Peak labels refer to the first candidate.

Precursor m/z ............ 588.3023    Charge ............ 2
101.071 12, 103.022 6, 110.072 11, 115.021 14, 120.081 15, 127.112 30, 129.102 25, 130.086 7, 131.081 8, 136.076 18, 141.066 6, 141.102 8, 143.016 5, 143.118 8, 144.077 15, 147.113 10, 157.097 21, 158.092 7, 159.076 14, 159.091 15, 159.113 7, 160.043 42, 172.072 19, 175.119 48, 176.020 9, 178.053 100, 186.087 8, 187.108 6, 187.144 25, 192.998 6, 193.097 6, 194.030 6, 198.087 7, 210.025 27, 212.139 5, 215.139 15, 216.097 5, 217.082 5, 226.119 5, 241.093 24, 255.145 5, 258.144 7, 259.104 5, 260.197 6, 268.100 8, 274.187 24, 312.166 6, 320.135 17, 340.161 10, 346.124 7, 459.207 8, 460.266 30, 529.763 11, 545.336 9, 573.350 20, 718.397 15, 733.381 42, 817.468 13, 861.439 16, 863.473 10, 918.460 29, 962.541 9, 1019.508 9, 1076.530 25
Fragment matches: y1 175.119 | y5 733.381 | y3 460.266 | y7 918.460 | a2 129.102 | y9 1076.530 | y2 274.187 | b2 157.097 | y4 573.350 | y6 861.439 | imm(W) 159.091 | imm(Q) 101.071 | y9-18(2+) 529.763 | y8 1019.508 | y1-17 158.092 | b3 258.144 | internal GTG-18 198.087 | internal GTG 216.097
Candidate peptides:
  VGTGQC[Carbamidomethyl]LWVR, 99%
Monoisotopic mass: 1174.5917 Da; Bond coverage: 9 of 9; Order taken from the database: none

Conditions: Sample source (organism): Macrostomum lignano. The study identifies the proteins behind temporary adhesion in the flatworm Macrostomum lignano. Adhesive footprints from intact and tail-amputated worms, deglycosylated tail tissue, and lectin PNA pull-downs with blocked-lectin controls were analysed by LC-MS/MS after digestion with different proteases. Conditions of this sample: strain: DV1; material: adhesive footprints. Cleaved with trypsin. Fragmentation was carried out by HCD, with Q Exactive as the instrument.